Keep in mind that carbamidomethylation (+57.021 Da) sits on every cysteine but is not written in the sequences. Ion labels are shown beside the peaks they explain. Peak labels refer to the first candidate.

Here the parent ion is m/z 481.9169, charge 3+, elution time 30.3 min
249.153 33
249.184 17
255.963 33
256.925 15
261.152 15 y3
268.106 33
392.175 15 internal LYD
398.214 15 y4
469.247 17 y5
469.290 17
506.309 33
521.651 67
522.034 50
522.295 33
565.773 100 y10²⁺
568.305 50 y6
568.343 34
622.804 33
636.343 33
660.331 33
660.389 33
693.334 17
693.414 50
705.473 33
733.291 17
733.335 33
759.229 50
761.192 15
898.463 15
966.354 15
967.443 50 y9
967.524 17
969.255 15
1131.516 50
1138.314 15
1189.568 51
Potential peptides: {"TVLYDFHVAHGGK": "high"}
Modifications: none | Molecular formula: C67H98N18O18 | Monoisotopic mass: 1442.7306 Da | Matched intensity: 23% | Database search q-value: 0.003 | Protein match: Aminomethyltransferase (COLO4_31797, A0A1R3H3A5) | Location: 38-50 | Neutral mass: 1442.729 Da | Order not shown by the fragments: T1-L3, D5-H7, G11-K13

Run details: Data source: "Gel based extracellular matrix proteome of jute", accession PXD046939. In terms of species, the sample is from Corchorus olitorius. Conditions of this sample: strain: O-4; material: seedling. The digesting enzyme was trypsin. Instrument for these spectra: TripleTOF 6600.